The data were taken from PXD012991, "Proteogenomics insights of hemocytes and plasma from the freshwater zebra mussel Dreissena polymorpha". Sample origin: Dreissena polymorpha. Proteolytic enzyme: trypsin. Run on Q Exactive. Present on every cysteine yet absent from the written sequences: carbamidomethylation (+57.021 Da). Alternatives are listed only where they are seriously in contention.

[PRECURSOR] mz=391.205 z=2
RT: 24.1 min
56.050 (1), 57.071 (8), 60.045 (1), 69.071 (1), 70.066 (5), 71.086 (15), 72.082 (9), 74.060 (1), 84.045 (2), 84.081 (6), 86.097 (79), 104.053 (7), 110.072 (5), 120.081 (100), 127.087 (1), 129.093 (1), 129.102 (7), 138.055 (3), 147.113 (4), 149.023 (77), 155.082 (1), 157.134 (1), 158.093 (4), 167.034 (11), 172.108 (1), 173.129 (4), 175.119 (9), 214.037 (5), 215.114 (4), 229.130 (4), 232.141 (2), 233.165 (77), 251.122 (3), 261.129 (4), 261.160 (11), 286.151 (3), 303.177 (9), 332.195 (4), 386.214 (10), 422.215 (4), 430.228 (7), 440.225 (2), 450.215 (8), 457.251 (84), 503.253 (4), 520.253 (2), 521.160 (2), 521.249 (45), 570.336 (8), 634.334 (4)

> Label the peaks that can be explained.
Imm-L/I (86.097) | Imm-M (104.053) | Imm-F (120.081) | y1-NH3 (158.093) | y1 (175.119) | y2-NH3 (215.114) | y5-CH4SO++ (229.130) | y2 (232.141) | a2 (233.165) | y5++ (261.129) | b2 (261.160) | y3-NH3 (286.151) | y3 (303.177) | b3 (332.195) | y4-CH4SO (386.214) | y4 (450.215) | y5-CH4SO (457.251) | y5 (521.249) | y6-CH4SO (570.336) | y6 (634.334)

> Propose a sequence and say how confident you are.
FIAM(ox)AGR
Posterior probability: 0.99